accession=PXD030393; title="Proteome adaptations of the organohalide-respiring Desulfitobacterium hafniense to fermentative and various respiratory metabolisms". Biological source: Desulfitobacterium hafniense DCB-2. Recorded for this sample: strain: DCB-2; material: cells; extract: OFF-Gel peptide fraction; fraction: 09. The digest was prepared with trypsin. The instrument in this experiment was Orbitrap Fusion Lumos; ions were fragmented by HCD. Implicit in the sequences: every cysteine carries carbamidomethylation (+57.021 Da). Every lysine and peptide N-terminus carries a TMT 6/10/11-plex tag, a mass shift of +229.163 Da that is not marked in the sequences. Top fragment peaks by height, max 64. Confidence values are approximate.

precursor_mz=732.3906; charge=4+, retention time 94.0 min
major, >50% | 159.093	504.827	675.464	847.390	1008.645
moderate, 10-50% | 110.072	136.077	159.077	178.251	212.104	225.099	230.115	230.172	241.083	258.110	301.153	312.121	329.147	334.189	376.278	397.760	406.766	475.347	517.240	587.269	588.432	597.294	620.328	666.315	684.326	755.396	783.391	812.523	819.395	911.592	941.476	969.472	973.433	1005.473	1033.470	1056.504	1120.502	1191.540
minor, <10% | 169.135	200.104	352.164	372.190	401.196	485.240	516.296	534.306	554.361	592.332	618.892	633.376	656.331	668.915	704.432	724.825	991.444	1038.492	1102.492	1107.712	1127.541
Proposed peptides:
1) YGM[Oxidation]SYWSAQEAATGAVPVHSLVK 0.99
Mods: oxidation on M3; Backbone bonds with an ion: 16 of 22; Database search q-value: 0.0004; Protein: Rhodanese domain protein (Dhaf_1508, B8FP35); Residues: 309-331; Taxon: Desulfitobacterium hafniense; Precursor neutral mass: 2925.533 Da; Order not fixed by the main ion series: Y1-M3, Q9-A11, T13-A15
Assigned peaks: 110.072 (imm H), 136.077 (imm Y), 159.077 (internal SA), 159.093 (imm W), 200.104 (internal AQ), 212.104 (internal ATG-H2O), 225.099 (internal HS), 230.115 (internal ATG), 230.172 (whole tag), 258.110 (internal QE), 301.153 (internal AATG), 329.147 (internal AQE), 334.189 (internal PVH), 376.278 (y1), 397.760 (y5-H2O++), 406.766 (y5++), 475.347 (y2), 504.827 (y7++), 534.306 (internal PVHSL), 554.361 (y8++), 588.432 (y3), 597.294 (b3), 620.328 (b4-CH4SO), 633.376 (internal PVHSLV), 656.331 (a4), 666.315 (b4-H2O), 668.915 (y11++), 675.464 (y4), 684.326 (b4), 704.432 (y12++), 783.391 (b5-CH4SO), 812.523 (y5), 819.395 (a5), 847.390 (b5), 911.592 (y6), 969.472 (b6-CH4SO), 1005.473 (a6), 1008.645 (y7), 1033.470 (b6), 1056.504 (b7-CH4SO), 1102.492 (b7-H2O), 1107.712 (y8), 1120.502 (b7), 1127.541 (b8-CH4SO), 1191.540 (b8)